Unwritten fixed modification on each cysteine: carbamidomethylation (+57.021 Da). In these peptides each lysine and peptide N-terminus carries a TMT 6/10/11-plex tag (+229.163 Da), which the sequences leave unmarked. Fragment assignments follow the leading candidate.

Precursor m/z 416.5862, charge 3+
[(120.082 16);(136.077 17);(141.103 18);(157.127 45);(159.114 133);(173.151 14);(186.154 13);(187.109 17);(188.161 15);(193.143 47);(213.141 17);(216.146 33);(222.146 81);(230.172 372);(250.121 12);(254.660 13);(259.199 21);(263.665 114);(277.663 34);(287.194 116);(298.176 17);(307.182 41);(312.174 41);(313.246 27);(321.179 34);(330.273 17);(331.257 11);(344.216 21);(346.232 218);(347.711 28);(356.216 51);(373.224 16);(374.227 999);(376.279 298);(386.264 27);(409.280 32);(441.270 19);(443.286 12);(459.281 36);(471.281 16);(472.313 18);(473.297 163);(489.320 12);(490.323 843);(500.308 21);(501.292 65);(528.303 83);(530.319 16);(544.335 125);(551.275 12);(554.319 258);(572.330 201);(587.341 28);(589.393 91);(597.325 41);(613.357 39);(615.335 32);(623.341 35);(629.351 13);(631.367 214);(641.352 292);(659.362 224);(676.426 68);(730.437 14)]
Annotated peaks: 376.279 y1 +K, 490.323 y2 +N, 589.393 y3 +V, 676.426 y4 +S, 287.194 b1 +G, 374.227 b2 +S, 471.281 b3 +P, 572.330 b4 +T, 659.362 b5 +S, 472.313 y2-H2O, 473.297 y2-NH3, 356.216 b2-H2O, 554.319 b4-H2O, 641.352 b5-H2O, 259.199 a1, 346.232 a2, 443.286 a3, 544.335 a4, 631.367 a5, 159.114 internal SV-CO, 187.109 internal SV, 230.172 intact tag
Sequences that fit: {"GSPTSVNK": "99%"}
Molecular formula: C48[13C]8H96N12[15N]2O17 | Calculated monoisotopic mass: 1246.7287 Da | Precursor mass error: +6.5 ppm | Matched intensity: 79% | Residues whose order the peaks leave open: none

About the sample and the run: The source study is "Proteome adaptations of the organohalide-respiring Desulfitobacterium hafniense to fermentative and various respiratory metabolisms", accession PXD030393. Species sampled: Desulfitobacterium hafniense DCB-2. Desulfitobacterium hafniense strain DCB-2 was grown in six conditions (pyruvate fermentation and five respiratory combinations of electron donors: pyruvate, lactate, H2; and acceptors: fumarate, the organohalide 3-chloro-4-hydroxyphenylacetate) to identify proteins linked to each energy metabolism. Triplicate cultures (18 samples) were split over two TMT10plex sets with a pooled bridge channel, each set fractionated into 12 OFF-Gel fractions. Recorded for this sample: strain: DCB-2; material: cells; extract: OFF-Gel peptide fraction; fraction: 12. The proteins were cleaved with trypsin. How were the spectra acquired? On Orbitrap Fusion Lumos, using HCD.